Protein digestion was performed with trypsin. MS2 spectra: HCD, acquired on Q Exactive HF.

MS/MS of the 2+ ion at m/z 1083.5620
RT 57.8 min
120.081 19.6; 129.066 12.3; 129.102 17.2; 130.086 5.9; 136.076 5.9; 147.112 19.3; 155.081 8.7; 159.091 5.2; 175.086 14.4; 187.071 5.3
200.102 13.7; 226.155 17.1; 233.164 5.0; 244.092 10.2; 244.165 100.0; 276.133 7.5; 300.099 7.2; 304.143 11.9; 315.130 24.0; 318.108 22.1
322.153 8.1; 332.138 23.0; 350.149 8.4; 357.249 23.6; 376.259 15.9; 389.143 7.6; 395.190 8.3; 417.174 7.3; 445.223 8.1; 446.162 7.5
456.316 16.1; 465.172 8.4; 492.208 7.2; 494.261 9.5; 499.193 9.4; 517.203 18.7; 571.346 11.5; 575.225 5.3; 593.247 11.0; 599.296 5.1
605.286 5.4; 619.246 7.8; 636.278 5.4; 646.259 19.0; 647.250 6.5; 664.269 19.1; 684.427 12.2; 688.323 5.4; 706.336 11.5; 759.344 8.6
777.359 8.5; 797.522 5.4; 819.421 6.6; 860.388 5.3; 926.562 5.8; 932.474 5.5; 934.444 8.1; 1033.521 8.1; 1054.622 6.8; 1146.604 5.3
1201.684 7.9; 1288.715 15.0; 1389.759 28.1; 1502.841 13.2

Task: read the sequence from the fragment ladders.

Since the precursor at m/z 1083.5620 has charge 2+, its neutral mass is 2165.109 Da.

y series, read from the C-terminus, starting from water plus a proton (19.018):
y1 147.112: +128.094 = K
y2 244.165: +97.053 = P
y3 357.249: +113.084 = L/I
y4 456.316: +99.067 = V
y5 571.346: +115.030 = D
y6 684.427: +113.081 = L/I
y7 797.522: +113.095 = L/I
y8 926.562: +129.040 = E
y9 1054.622: +128.060 = Q
y10 1201.684: +147.062 = F
y11 1288.715: +87.031 = S
y12 1389.759: +101.044 = T
y13 1502.841: +113.082 = L/I
MH+ exceeds the last y ion by 663.28, corresponding to residues left unassigned

Starting from a proton (1.007), the b series reads from the N-terminus:
b ion 129.066: +128.059 = possibly Q, or A + G
b ion 200.102: +71.036 = A
b ion 315.130: +115.028 = D
b ion 517.203: +202.073 = possibly A + M, or C + V, or D + S
b ion 664.269: +147.066 = F
b ion 777.359: +113.090 = L/I

The steps fix [gap 128.059]AD[gap 202.073]FLTSFQELLDVLPK, where a mass stands for residues that they leave open. L is written for L/I.

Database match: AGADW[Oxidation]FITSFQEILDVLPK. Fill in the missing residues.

128.059: AG, 128.059 by calculation
202.073: W[Oxidation], 202.074 by calculation
Whole peptide: calculated 2165.104 Da, measured 2165.109.

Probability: 90%
Fragment assignments: immonium F = 120.081; b2 = 129.066; y1-H2O = 129.102; y1-NH3 = 130.086; y1 = 147.112; immonium W = 159.091; internal AD = 187.071; b3 = 200.102; y2-H2O = 226.155; internal GAD = 244.092; y2 = 244.165; internal FQ = 276.133; b4 = 315.130; internal DW[Oxidation] = 318.108; internal W[Oxidation]F-CO = 322.153; internal W[Oxidation]F = 350.149; y3 = 357.249; internal ADW[Oxidation] = 389.143; y4 = 456.316; internal SFQE = 492.208; b5-H2O = 499.193; b5 = 517.203; y5 = 571.346; a6 = 636.278; b6-H2O = 646.259; b6 = 664.269; y6 = 684.427; b7-H2O = 759.344; b7 = 777.359; y7 = 797.522; b8-H2O = 860.388; y8 = 926.562; y9 = 1054.622; y10 = 1201.684; y11 = 1288.715; y12 = 1389.759; y13 = 1502.841